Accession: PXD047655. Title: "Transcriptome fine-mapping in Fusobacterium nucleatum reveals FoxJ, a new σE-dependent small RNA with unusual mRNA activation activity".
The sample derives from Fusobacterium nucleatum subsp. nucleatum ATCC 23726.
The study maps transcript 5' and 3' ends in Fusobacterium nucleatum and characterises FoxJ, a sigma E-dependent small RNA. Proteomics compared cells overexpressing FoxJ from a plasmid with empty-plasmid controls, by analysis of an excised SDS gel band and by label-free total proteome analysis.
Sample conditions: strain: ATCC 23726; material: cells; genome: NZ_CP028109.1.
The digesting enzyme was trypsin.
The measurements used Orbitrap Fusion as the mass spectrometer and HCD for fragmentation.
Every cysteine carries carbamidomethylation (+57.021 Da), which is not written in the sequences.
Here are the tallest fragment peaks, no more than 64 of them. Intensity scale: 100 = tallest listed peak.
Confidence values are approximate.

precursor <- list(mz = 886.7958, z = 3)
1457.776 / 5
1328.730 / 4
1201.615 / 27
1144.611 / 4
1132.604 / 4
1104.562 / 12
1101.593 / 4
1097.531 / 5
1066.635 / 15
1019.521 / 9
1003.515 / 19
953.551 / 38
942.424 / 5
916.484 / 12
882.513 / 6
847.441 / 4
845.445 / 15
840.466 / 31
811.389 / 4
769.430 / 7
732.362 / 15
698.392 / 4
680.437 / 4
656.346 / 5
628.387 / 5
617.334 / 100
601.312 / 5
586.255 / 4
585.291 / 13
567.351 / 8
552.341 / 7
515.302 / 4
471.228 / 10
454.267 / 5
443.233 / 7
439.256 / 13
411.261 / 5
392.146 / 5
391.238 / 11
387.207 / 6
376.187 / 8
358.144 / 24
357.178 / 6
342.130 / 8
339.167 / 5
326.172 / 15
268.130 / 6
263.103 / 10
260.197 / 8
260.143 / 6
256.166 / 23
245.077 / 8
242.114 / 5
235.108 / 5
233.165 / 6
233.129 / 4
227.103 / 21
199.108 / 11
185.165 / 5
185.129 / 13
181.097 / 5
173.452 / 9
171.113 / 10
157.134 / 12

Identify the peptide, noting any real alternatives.
ALAMKPEVILFDEPTSALDPEMIK (prob. 0.99)

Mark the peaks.
157.134 [a2] | 171.113 [int PT-CO] | 181.097 [int PT-H2O] | 185.129 [b2] | 199.108 [int PT] | 227.103 [int PE] | 235.108 [int FD-CO] | 245.077 [int DE] | 256.166 [b3] | 260.143 [int MK] | 260.197 [y2] | 263.103 [int FD] | 326.172 [int PEV] | 342.130 [int DEP] | 357.178 [int PTSA] | 358.144 [int PEM] | 376.187 [int LFD] | 387.207 [b4] | 391.238 [y3] | 392.146 [int FDE] | 439.256 [int PEVI] | 454.267 [int KPEV] | 471.228 [int PEMI] | 515.302 [b5] | 552.341 [int PEVIL] | 585.291 [int PTSALD] | 601.312 [y11++] | 617.334 [y5] | 732.362 [y6] | 840.466 [b8] | 845.445 [y7] | 916.484 [y8] | 953.551 [b9] | 1003.515 [y9] | 1066.635 [b10] | 1104.562 [y10] | 1201.615 [y11] | 1328.730 [b12] | 1457.776 [b13]

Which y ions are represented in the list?
y2, y3, y5, y6, y7, y8, y9, y10 and y11.